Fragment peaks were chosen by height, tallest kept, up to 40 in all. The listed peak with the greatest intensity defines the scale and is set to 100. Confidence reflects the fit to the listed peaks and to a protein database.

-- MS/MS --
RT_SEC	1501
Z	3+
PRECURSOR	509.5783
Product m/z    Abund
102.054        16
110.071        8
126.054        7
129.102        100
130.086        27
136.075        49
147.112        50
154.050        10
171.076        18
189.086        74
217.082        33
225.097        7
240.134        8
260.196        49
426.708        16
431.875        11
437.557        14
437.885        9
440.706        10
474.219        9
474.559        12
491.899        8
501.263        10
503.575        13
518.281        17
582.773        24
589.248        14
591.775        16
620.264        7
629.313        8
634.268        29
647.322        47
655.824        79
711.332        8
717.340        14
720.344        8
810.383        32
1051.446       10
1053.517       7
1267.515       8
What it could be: {"SEKEDKYEEEIK": 0.70, "SQ(deam)KEDKYEEEIK": 0.20}
Fragment annotation (top candidate):
147.112 y1
260.196 y2
518.281 y4
647.322 y5
810.383 y6
1053.517 y8
591.775 y9(2+)
655.824 y10(2+)
720.344 y11(2+)
217.082 b2
474.219 b4
589.248 b5
717.340 b6
440.706 b7(2+)
1267.515 b10
634.268 b10(2+)
129.102 y1-18
130.086 y1-17
629.313 y5-18
582.773 y9-18(2+)
711.332 y11-18(2+)
189.086 a2
503.575 precursor-18(3+)
501.263 int. KEDK
102.054 imm. E
136.075 imm. Y

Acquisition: Source species: Homo sapiens. Spectra were acquired by HCD fragmentation.